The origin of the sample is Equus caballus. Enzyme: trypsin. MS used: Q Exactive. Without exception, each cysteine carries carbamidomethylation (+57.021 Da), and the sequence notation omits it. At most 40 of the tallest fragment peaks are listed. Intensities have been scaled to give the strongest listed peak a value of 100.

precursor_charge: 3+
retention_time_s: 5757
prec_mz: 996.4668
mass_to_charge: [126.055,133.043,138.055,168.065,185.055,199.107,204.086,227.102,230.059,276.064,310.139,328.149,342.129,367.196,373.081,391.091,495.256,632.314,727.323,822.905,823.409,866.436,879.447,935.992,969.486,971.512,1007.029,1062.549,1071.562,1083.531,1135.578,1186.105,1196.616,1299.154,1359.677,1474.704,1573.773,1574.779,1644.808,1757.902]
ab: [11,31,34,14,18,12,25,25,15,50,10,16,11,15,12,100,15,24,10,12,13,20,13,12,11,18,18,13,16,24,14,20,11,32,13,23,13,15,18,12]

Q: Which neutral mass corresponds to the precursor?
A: 2986.379 Da. Working: subtract the proton mass 1.00728 from the m/z, then multiply by 3.

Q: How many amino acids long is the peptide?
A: 26 residues.

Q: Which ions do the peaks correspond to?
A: y(3) +GYK = 367.196 | y(4) +Q = 495.256 | y(5) +H = 632.314 | y(8) +SHI = 969.486 | y(9) +N = 1083.531 | y(10) +I = 1196.616 | y(11) +Y = 1359.677 | y(12) +D = 1474.704 | y(13) +V = 1573.773 | y(14) +A = 1644.808 | y(14)++ = 822.905 | y(15) +L = 1757.902 | y(15)++ = 879.447 | y(16)++ +L = 935.992 | y(17)++ +A = 971.512 | y(18)++ +A = 1007.029 | y(20)++ +EQ = 1135.578 | y(21)++ +T = 1186.105 | y(23)++ +PE = 1299.154 | y(23)+++ = 866.436 | b(2) +CD = 276.064 | b(3) +D = 391.091 | y(19)-NH3++ = 1062.549 | b(3)-H2O = 373.081 | a(1) = 133.043 | internal PE-CO = 199.107 | internal PE = 227.102 | internal PET-H2O = 310.139 | internal PET = 328.149 | internal DPE = 342.129 | y(14)++ iso1 = 823.409 | y(13) iso1 = 1574.779

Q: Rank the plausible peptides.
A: CDDPETEQAALLAVDYINSHIHQGYK
Estimated confidence: 99%
Could also be: -